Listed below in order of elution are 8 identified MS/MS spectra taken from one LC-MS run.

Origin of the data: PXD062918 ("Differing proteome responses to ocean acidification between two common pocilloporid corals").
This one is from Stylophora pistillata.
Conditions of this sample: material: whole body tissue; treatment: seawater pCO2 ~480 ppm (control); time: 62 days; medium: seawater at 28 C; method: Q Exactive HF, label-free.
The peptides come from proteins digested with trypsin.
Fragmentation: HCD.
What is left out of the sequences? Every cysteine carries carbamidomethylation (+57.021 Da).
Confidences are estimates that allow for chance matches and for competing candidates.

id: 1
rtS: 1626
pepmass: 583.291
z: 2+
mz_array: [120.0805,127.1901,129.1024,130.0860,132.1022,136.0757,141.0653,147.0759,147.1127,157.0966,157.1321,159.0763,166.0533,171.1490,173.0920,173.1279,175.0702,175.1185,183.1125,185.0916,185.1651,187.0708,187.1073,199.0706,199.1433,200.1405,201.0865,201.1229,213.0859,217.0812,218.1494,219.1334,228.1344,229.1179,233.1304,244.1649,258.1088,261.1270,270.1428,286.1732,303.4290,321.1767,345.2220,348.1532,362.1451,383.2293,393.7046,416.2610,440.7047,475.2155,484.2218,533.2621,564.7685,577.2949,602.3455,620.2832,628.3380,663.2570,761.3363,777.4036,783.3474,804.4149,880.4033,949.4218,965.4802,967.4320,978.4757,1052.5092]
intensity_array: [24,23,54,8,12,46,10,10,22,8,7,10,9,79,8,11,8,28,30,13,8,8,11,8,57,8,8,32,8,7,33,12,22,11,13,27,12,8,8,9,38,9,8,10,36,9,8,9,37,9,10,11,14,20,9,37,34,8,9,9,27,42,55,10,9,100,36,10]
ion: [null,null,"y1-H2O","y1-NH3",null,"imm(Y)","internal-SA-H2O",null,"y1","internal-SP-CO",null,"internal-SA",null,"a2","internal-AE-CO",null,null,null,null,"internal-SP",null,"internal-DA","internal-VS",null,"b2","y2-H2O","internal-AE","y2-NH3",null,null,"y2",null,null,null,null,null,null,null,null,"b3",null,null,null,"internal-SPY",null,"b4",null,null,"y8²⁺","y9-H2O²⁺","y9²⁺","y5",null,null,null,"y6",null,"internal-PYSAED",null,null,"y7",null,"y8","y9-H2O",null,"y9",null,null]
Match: VVSPYSAEDAK [high]
Mods: none
Calculated mass: 1164.5663 Da
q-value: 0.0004

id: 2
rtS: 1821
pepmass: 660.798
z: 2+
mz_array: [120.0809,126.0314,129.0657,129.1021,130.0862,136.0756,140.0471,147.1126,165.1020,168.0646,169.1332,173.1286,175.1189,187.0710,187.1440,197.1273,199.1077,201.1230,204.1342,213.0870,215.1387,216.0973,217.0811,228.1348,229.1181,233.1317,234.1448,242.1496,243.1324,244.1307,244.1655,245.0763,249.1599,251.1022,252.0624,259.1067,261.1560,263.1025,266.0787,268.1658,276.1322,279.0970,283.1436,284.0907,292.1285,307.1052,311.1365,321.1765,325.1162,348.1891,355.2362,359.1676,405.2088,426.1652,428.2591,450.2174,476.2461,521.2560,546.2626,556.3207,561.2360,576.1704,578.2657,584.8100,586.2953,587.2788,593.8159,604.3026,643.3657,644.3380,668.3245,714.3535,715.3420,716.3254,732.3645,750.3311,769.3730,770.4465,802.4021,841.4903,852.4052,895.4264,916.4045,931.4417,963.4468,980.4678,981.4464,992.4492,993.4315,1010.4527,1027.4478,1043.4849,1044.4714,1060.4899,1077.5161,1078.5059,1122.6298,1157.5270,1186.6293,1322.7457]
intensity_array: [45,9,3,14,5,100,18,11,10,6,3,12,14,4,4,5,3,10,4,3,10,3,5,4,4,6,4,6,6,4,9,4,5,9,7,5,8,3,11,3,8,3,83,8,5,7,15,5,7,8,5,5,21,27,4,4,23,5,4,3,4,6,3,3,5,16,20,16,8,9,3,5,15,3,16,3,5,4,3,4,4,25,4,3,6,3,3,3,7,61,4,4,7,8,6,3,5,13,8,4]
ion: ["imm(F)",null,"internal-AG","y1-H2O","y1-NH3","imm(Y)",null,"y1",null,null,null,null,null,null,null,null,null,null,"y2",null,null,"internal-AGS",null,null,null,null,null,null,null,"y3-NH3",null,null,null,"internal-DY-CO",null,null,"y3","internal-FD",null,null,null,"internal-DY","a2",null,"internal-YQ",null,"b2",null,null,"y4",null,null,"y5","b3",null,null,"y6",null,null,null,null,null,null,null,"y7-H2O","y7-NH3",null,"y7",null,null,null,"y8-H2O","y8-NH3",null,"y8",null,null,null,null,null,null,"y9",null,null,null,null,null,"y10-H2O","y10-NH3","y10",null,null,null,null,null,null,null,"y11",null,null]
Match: YFDYQQAGSGGK [high]
Mods: none
Calculated mass: 1319.5782 Da
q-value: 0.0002

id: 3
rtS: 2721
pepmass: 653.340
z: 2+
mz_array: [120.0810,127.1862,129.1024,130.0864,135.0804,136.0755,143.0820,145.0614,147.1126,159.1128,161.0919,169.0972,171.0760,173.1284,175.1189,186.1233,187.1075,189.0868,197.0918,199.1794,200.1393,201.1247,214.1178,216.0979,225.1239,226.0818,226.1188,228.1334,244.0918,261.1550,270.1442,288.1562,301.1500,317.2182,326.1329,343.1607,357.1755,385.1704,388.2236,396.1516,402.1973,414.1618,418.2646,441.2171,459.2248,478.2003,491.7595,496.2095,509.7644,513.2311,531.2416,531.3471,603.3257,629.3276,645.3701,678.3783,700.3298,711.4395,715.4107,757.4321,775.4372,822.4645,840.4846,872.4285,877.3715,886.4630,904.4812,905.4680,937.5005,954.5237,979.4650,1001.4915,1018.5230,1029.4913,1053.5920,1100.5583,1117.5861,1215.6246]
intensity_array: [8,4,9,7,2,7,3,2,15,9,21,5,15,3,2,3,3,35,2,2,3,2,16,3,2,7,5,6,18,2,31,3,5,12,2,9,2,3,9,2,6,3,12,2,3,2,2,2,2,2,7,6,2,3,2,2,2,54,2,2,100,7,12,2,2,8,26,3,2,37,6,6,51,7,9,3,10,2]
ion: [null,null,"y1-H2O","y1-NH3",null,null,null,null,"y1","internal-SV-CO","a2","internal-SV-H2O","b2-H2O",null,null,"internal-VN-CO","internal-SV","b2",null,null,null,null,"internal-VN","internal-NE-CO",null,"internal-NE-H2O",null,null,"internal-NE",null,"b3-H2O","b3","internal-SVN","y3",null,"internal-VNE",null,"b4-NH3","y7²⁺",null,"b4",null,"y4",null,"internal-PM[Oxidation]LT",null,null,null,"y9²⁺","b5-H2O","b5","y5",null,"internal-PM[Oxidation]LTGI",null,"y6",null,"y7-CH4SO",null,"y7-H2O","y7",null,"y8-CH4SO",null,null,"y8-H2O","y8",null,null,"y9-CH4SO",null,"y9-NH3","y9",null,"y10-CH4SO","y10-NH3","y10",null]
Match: TSVNEPM[Oxidation]LTGIK [high]
Mods: oxidation on M7
Calculated mass: 1304.6646 Da
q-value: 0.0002

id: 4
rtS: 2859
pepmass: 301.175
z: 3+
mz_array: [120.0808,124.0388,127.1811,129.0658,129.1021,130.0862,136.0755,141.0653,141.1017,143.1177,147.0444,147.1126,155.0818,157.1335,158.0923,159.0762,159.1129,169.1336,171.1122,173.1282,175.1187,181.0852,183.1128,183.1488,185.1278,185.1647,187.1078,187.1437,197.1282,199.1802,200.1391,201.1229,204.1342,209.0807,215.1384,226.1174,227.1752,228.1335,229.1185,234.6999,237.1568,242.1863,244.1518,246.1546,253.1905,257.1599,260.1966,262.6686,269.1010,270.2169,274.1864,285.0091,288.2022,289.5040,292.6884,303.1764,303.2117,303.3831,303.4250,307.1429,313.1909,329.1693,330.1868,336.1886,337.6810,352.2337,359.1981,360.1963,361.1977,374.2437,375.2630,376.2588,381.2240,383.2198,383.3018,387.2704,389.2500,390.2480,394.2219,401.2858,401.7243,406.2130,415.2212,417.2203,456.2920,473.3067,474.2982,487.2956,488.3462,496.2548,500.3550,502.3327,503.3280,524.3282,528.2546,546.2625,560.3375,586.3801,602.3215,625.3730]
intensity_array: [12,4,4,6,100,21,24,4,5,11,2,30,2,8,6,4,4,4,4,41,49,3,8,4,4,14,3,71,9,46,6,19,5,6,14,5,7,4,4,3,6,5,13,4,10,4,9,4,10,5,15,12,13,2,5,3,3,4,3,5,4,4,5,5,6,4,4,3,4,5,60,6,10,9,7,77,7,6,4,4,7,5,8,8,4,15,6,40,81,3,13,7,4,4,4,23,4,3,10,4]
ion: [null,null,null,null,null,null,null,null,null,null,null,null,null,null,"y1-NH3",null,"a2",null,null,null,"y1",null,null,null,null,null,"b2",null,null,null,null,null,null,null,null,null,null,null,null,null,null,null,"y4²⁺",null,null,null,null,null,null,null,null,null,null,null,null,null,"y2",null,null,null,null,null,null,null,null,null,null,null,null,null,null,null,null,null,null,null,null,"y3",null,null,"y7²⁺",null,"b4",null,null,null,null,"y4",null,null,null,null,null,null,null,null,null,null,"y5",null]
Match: VSLDPSKR [fairly high]
Mods: none
Calculated mass: 900.5029 Da
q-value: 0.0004

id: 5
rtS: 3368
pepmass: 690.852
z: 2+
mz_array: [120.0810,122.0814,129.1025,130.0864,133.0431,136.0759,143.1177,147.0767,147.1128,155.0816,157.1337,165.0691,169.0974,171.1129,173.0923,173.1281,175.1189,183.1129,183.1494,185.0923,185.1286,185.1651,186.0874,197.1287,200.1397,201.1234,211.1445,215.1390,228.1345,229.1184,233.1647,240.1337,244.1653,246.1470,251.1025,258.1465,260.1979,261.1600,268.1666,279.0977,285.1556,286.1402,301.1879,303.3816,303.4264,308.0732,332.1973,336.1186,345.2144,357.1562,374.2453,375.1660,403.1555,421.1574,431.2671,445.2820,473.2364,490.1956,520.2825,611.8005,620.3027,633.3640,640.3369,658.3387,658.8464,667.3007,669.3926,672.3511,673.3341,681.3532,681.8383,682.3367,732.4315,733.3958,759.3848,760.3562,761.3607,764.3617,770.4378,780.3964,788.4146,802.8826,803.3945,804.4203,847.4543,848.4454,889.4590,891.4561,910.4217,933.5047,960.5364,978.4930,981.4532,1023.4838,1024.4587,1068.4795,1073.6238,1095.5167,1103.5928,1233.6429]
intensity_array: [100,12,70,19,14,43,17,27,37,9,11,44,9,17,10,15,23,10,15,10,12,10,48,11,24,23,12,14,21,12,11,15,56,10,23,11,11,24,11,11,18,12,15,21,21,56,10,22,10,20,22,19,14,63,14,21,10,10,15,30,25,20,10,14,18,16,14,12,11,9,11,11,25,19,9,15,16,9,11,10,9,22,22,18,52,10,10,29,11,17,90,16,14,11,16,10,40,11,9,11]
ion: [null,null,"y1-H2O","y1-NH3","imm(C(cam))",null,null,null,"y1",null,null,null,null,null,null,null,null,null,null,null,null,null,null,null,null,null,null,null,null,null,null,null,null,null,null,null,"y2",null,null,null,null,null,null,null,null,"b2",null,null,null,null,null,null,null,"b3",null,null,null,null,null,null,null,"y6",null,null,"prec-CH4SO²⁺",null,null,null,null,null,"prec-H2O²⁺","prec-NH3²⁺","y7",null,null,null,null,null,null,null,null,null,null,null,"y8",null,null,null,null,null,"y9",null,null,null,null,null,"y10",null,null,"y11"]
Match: M[Oxidation]CILDVNSTALK [fairly high]
Mods: oxidation on M1
Calculated mass: 1379.6789 Da
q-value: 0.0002

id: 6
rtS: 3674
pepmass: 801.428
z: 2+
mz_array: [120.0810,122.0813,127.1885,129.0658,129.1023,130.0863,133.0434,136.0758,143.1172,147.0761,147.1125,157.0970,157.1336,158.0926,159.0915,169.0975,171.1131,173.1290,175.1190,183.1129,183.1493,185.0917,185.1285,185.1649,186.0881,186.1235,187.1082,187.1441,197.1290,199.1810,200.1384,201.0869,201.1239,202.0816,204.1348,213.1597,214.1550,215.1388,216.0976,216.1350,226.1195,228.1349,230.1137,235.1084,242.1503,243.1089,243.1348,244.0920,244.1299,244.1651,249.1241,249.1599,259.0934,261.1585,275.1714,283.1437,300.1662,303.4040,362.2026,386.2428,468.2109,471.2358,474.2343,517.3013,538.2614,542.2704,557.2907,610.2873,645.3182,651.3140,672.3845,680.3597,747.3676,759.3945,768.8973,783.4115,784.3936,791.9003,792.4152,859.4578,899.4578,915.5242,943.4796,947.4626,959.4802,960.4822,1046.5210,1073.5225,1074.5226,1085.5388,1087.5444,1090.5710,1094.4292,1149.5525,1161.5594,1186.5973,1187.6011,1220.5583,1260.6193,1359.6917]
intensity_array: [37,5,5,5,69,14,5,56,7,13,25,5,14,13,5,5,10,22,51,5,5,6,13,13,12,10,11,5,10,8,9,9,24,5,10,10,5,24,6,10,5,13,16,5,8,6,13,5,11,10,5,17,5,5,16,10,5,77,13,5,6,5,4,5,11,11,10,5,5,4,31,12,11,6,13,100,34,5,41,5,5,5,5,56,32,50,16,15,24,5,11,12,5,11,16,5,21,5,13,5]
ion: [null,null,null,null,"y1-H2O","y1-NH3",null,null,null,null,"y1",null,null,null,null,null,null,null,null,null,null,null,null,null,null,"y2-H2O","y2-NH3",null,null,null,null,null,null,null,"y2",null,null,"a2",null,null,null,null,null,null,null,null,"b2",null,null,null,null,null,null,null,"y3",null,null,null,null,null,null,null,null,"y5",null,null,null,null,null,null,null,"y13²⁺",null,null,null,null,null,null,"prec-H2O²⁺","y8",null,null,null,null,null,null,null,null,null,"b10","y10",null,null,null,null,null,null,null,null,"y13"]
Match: ELSGKDINEVIEAGK [fairly high]
Mods: none
Calculated mass: 1600.8308 Da
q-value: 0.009

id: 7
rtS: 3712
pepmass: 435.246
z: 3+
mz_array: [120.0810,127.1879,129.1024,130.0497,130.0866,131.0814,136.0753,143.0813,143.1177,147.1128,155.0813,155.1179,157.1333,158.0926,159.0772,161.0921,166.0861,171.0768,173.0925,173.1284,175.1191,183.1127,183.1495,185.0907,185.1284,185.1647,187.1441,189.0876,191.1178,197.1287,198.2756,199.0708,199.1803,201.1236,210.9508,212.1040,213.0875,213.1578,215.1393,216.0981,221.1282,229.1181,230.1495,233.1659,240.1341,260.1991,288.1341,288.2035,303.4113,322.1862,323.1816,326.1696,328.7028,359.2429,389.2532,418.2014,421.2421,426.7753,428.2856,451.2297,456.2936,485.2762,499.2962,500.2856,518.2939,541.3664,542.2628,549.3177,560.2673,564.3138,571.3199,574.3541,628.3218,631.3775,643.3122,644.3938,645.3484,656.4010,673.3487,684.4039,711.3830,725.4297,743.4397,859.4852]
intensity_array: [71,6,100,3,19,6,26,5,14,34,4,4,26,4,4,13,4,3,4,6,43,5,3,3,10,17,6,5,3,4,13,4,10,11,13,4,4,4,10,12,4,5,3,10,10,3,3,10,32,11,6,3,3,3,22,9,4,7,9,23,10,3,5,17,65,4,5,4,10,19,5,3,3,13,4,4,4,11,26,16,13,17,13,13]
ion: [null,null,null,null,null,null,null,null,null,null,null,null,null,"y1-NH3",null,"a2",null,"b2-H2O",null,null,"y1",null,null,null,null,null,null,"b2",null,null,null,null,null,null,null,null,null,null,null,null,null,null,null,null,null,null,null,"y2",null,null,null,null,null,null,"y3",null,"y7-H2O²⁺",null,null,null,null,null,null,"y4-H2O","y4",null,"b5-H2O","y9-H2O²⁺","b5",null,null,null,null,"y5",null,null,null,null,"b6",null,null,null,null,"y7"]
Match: TSQKDLIETIR [high]
Mods: none
Calculated mass: 1302.7143 Da
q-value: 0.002

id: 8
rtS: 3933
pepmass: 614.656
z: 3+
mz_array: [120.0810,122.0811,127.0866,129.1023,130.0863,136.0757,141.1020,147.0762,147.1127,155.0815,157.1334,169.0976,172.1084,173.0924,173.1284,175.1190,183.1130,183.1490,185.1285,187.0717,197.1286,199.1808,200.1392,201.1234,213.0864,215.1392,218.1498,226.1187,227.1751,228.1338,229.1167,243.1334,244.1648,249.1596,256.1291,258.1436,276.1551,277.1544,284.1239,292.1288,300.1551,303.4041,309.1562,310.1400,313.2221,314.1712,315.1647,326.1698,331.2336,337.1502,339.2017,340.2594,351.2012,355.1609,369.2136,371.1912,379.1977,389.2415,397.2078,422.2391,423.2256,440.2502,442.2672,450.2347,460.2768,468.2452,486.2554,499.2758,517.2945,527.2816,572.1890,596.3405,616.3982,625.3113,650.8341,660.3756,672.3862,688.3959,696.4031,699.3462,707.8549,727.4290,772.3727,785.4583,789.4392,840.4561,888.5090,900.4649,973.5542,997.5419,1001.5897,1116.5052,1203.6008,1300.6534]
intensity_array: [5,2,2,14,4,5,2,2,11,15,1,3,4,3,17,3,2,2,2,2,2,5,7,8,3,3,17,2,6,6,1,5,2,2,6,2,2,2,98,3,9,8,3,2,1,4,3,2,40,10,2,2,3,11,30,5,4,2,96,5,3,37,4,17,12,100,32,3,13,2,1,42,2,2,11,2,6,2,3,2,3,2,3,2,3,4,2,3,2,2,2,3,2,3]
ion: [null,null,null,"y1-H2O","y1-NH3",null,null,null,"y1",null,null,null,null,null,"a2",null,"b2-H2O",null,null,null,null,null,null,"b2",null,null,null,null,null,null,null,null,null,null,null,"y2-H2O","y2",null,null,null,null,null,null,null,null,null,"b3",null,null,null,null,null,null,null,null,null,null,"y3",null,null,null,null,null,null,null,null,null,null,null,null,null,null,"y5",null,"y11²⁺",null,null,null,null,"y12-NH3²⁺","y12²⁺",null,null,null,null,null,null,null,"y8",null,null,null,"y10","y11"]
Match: SLNLNPDDEDIVKIEK [fairly high]
Mods: none
Calculated mass: 1840.9418 Da
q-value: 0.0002
Likely co-fragmented peptide: IILVTGGTGLVGK (2+, m/z 614.39): 227.1751 [b2], 340.2594 [b3], 688.3959 [y8], 789.4392 [y9], 888.5090 [y10], 1001.5897 [y11]